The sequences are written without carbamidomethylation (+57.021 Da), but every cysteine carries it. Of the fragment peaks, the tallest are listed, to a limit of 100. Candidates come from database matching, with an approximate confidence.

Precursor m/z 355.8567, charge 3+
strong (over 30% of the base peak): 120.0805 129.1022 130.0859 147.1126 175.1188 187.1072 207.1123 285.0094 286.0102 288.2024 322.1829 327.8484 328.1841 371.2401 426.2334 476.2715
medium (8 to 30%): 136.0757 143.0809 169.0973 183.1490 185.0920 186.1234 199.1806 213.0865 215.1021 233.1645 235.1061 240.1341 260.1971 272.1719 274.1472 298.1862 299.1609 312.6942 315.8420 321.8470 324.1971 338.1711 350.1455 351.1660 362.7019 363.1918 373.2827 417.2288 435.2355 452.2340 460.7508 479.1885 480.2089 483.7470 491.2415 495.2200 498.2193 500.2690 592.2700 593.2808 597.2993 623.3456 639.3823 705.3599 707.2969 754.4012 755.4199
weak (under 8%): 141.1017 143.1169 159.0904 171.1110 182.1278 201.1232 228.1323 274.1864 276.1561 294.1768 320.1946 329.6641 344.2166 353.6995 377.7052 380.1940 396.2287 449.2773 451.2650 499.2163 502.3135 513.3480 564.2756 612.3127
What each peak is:
y1-H2O	129.1022
y1-NH3	130.0859
y1	147.1126
a2	187.1072
b2	215.1021
y2	260.1971
y5^2	320.1946
internal-PDH	350.1455
y3	373.2827
y6^2	377.7052
internal-HEL	380.1940
y7-H2O^2	417.2288
y7^2	426.2334
internal-PDHE	479.1885
y8^2	483.7470
internal-DHEL	495.2200
internal-PDHEL	592.2700
y5	639.3823
internal-PDHELI	705.3599
y6	754.4012
Rank 1: VDPDHELIK
Assignment confidence: confident, 99%
Alternative assignments: nothing close
Modifications: none
Elemental formula: C47H76N12O16
Calculated monoisotopic mass: 1064.5502 Da
Precursor mass error: -1.8 ppm
Matched intensity: 30%
Cleavages seen: 7 of 8

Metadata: The sample is from Cricetulus griseus. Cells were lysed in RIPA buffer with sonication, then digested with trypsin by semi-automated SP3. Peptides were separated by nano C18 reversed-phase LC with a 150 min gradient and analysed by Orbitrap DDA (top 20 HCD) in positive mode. Sample conditions: strain: CHO-K1 (monoclonal antibody producing); material: cells; medium: SFM-II; treatment: 37 °C (no shift). The protease used was trypsin. Instrument = Orbitrap Eclipse; fragmentation = HCD.